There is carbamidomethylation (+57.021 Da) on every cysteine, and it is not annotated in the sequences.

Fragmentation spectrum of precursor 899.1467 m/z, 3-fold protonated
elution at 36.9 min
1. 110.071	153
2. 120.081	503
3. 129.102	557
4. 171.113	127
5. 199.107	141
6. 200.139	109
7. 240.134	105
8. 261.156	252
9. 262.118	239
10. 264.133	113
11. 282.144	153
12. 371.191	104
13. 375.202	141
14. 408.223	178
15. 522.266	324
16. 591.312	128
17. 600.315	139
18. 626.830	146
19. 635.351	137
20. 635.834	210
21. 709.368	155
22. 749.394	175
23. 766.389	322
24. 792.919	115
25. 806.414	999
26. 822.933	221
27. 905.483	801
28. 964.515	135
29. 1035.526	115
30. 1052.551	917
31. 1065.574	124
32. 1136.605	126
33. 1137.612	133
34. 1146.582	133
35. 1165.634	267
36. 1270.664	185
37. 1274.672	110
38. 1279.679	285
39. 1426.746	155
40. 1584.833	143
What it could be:
1. QLNVNAKPFVPN[+0.9840]VHAAEFVPSFLR (confidence 40%)
Observed mass: 2694.418 Da
What each peak is: 1065.574 (y9), 1136.605 (y10 +A), 1584.833 (y14), 792.919 (y14^2+), 964.515 (y17^2+ +PFV), 110.071 (imm H), 120.081 (imm F), 1137.612 (y10 isotope)

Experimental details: The sample was taken from Homo sapiens. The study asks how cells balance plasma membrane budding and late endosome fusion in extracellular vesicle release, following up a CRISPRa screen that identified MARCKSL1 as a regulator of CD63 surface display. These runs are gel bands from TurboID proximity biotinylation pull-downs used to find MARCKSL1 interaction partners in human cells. Digestion enzyme: trypsin. The peptide ions were fragmented by HCD.